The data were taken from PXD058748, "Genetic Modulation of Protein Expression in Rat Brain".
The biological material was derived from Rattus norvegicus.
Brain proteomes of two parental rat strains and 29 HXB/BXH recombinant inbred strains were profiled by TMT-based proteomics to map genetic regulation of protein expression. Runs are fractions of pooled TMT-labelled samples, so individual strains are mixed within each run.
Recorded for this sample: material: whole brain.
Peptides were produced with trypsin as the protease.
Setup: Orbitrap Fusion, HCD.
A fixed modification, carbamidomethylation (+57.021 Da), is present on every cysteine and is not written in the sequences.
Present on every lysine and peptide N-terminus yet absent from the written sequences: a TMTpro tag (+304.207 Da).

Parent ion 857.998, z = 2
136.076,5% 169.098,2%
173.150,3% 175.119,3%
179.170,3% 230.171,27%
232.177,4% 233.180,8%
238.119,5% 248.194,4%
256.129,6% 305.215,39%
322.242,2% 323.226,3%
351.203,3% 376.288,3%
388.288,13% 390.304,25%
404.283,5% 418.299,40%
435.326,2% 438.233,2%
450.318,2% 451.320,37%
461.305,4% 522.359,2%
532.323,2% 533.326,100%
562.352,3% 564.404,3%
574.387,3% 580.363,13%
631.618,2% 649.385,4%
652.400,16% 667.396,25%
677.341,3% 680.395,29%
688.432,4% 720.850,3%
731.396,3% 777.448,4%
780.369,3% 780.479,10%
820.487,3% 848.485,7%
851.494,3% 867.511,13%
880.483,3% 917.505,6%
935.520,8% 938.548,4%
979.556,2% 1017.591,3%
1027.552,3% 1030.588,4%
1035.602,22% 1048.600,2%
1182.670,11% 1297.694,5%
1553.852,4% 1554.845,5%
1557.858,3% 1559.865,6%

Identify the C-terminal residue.
Lysine, i.e. K.

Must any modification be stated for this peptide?
None to report.

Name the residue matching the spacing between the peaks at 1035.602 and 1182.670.
A gap of 147.068 fits phenylalanine (F), residue mass 147.068.

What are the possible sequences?
1. IDFPASLSEK	99%

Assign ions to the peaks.
y1 = 451.320, y2 = 580.363, y3 = 667.396, y4 = 780.479, y5 = 867.511, y6 = 938.548, y7 = 1035.602, y8 = 1182.670, y9 = 1297.694, b1 = 418.299, b2 = 533.326, b3 = 680.395, b4 = 777.448, b5 = 848.485, b6 = 935.520, b7 = 1048.600, y2-H2O = 562.352, y3-H2O = 649.385, y7-H2O = 1017.591, b6-H2O = 917.505, b7-H2O = 1030.588, a1 = 390.304, a3 = 652.400, a5 = 820.487, PA internal = 169.098, PAS-H2O internal = 238.119, PAS internal = 256.129, whole tag = 305.215